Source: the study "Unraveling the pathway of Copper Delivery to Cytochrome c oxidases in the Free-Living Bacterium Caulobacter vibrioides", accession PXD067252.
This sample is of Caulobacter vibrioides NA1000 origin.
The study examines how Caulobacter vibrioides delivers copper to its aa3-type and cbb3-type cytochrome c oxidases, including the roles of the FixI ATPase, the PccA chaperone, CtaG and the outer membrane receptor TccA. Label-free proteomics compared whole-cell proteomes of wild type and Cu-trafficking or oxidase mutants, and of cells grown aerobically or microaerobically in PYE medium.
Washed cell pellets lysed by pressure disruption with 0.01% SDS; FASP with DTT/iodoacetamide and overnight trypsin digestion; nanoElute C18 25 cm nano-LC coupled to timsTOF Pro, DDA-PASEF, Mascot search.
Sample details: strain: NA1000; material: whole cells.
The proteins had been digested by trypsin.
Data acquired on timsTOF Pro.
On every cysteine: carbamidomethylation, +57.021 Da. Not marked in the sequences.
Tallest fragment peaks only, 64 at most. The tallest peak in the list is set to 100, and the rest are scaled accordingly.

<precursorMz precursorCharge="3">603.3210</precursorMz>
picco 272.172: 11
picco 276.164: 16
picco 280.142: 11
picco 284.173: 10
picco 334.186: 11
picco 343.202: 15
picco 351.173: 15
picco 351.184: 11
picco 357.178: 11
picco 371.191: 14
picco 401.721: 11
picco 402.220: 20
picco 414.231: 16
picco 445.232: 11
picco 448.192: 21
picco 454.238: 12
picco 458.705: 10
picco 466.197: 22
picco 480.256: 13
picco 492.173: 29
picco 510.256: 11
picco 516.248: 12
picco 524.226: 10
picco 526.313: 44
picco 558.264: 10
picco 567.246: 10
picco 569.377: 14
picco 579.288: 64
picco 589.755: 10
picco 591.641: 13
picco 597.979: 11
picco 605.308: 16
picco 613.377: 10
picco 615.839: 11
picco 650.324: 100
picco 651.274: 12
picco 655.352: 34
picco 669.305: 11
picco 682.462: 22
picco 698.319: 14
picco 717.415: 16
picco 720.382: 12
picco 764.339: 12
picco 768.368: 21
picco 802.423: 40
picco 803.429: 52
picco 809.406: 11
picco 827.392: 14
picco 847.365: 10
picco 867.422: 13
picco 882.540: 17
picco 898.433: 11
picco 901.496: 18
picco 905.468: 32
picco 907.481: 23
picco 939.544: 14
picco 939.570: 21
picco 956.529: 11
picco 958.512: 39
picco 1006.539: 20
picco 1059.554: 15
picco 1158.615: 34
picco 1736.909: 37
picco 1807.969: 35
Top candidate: AHAADIAVTGVFEHLTR
Probability: 99%
Mods: none
Molecular formula: C80H126N24O24
Cleavages seen: 13 of 16
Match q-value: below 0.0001
From protein: SCP domain protein (CCNA_02202, A0A0H3C8G7)
Location: 84-100
Species: Caulobacter vibrioides
Residues the ladder does not order: H2-A3, H14-L15, T16-R17
What each peak is:
- y2, 276.164
- b3, 280.142
- b4, 351.173
- internal-AADI, 371.191
- y6(2+), 401.721
- b10-18(2+), 445.232
- b5-18, 448.192
- b10(2+), 454.238
- b5, 466.197
- y4, 526.313
- b6, 579.288
- b7, 650.324
- y5, 655.352
- y13-18(2+), 720.382
- y6, 802.423
- y7, 901.496
- b10, 907.481
- y8, 958.512
- b11, 1006.539
- y9, 1059.554
- y10, 1158.615
- y16, 1736.909